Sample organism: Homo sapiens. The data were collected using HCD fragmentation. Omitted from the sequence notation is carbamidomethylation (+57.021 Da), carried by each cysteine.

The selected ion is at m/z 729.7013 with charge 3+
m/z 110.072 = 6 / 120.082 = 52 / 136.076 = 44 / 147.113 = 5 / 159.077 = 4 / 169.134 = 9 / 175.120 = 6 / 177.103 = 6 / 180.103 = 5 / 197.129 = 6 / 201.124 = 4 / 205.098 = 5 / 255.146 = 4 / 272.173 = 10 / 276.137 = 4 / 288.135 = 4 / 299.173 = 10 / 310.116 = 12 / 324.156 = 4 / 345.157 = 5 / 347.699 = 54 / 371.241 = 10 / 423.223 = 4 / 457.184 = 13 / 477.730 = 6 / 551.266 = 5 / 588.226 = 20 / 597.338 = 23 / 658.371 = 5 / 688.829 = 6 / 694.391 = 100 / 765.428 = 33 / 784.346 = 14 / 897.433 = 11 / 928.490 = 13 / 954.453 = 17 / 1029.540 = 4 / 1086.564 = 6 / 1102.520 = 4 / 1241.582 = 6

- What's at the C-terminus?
  R, arginine.

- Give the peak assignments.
  y6 694.391, y6++ 347.699, imm(F) 120.082, imm(Y) 136.076, y7 765.428, y5 597.338, b5 588.226, b9 954.453, b7 784.346, y8 928.490, b4 457.184, b3 310.116, b8 897.433, y5++ 299.173, y2 272.173, y3 371.241, int PV-CO 169.134, y10 1086.564, imm(H) 110.072, b12-H2O 1241.582, b9++ 477.730, int PV 197.129, y1 175.120, int GF-CO 177.103, int GF 205.098, b10++ 551.266, int GT 159.077, int PPE 324.156, int PPEV 423.223, y9 1029.540, y2-NH3 255.146

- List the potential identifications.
  DGHFMPVLGFGTYAPPEVPR
Certainty: 99%

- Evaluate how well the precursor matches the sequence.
  Taking 729.6946 as the calculated m/z, the error equals +9.2 ppm.